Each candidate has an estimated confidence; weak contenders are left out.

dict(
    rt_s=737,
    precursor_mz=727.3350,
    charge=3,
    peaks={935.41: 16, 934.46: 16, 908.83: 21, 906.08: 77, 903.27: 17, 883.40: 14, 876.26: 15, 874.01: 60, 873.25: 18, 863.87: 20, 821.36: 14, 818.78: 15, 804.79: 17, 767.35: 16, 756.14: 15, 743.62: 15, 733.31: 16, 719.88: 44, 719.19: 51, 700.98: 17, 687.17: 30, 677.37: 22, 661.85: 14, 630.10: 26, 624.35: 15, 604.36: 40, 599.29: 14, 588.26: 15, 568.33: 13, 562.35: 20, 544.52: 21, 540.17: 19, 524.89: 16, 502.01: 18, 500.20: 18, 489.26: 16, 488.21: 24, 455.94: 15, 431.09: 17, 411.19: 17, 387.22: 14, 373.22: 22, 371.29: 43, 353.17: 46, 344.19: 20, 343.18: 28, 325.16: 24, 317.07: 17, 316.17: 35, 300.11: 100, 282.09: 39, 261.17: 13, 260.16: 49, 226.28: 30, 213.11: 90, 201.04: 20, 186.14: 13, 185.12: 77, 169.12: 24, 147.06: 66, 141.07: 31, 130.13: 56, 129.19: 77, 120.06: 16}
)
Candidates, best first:
#1 PDSAPAMADKM[Oxidation]DMSLDDIIK (55%)
#2 PDSAPAM[Oxidation]ADKMDMSLDDIIK (25%)
#3 PDSAPAMADKMDM[Oxidation]SLDDIIK (20%)
Interpreted peaks, assuming the first:
147.06 → y1
185.12 → a2
213.11 → b2
260.16 → y2
282.09 → b3-H2O
300.11 → b3
343.18 → a4
371.29 → b8++ or b4
373.22 → y3
488.21 → y4
756.14 → y13++
821.36 → y14++
934.46 → y8

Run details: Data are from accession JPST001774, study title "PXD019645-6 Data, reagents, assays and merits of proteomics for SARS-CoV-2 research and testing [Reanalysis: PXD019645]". The protease used was trypsin. The data come from Orbitrap Fusion Lumos. Low-resolution MS/MS; allow 0.5 m/z on fragment masses.